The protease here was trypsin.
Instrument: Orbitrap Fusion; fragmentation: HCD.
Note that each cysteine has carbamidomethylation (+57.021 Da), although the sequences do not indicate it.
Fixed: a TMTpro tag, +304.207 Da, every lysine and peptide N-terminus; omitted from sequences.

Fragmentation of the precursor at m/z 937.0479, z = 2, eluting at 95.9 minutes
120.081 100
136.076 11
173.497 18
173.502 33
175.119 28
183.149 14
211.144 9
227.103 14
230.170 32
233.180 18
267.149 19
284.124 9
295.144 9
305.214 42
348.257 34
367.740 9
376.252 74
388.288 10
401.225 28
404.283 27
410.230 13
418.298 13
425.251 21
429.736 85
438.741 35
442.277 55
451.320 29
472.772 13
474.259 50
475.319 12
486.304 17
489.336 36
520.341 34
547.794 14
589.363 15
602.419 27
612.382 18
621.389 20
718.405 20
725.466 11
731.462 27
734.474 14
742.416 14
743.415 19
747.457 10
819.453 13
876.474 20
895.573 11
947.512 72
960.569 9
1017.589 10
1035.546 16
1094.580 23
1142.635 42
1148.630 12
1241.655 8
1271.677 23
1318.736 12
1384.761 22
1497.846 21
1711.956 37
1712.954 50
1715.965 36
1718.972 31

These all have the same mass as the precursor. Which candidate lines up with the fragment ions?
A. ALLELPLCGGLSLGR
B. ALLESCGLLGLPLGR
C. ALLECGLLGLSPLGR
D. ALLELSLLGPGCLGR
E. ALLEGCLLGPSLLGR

The answer is B.

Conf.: 99%
Identified fragments:
175.119 y1
442.277 y4
612.382 y6
725.466 y7
895.573 y9
1142.635 y11
1271.677 y12
1384.761 y13
1497.846 y14
376.252 b1
489.336 b2
602.419 b3
731.462 b4
1035.546 b7
1148.630 b8
1318.736 b10
425.251 y4-NH3
348.257 a1
305.214 whole tag